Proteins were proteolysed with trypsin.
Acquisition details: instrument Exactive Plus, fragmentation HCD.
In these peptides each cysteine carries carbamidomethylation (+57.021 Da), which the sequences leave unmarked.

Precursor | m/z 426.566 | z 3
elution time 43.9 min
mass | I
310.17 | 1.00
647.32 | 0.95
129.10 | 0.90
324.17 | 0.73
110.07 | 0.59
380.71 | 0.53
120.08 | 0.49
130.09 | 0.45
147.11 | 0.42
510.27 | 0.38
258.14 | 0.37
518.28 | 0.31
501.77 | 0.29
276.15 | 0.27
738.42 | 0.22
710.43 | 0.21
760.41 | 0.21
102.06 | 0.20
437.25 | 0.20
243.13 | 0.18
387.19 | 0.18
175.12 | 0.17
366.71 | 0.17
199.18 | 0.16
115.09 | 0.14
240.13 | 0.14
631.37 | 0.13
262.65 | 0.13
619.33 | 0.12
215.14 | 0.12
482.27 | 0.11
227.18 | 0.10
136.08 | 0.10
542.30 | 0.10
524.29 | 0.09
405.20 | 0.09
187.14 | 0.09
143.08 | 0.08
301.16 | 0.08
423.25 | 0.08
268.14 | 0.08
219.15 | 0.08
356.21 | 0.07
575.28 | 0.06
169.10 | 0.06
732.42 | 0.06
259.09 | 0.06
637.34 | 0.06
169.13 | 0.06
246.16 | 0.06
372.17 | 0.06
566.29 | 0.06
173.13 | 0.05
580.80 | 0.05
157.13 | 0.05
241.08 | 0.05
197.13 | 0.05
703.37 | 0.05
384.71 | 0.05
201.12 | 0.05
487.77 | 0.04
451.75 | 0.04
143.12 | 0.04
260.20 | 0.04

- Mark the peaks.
  imm E	102.06
imm H	110.07
y1-H2O	129.10
y1-NH3	130.09
y1	147.11
LL-CO internal	199.18
LE-CO internal	215.14
LL internal	227.18
EE-H2O internal	241.08
LE internal	243.13
y2-H2O	258.14
EE internal	259.09
b2	268.14
y2	276.15
b5 2+	324.17
LEE internal	372.17
b6 2+	380.71
y6 2+	384.71
y3-H2O	387.19
y3	405.20
b7 2+	437.25
a4	482.27
b8 2+	501.77
b4	510.27
y4	518.28
b9 2+	566.29
a5	619.33
y5	631.37
b5	647.32
a6	732.42
b6	760.41

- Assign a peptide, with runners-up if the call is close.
  [-17.0265]-QRLEHLLEEK
Est. probability: 99%